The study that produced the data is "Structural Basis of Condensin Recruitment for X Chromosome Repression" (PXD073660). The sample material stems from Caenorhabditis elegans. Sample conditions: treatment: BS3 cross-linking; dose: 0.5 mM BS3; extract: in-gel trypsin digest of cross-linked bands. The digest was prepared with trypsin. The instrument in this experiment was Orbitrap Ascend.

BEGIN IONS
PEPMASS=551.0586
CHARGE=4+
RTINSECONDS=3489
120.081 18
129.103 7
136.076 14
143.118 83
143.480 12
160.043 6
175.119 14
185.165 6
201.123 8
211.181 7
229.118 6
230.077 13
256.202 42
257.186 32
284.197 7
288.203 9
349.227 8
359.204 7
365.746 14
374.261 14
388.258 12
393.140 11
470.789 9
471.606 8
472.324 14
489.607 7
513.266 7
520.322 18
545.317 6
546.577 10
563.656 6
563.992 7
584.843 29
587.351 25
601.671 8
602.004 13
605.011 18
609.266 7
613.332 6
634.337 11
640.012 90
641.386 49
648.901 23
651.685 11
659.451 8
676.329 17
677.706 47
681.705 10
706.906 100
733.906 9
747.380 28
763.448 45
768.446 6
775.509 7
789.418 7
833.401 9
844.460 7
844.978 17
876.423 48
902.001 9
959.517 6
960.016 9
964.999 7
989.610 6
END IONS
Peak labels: {"immonium Y": 136.076, "a1+": 143.118, "y1+": 175.119, "int LD-CO": 201.123, "int LD": 229.118, "int DN": 230.077, "a2+": 256.202, "b2+": 284.197, "y6++": 349.227, "int DNY": 393.140, "y8++": 470.789, "y12+++": 471.606, "b4+": 513.266, "y9++": 520.322, "y14+++": 563.656, "y14+++ isotope": 563.992, "y10++": 584.843, "y15+++": 601.671, "y15+++ isotope": 602.004, "y16+++": 640.012, "y11++": 641.386, "b5+": 676.329, "y17+++": 677.706, "y12++": 706.906, "y13++": 763.448, "b6+": 789.418, "y14++": 844.978, "y15++": 902.001, "y16++": 959.517, "y16++ isotope": 960.016}
Proposed peptide: (cam)-ILDNYLMLEVKDRPVIGR, tentative
Measured neutral mass: 2200.205 Da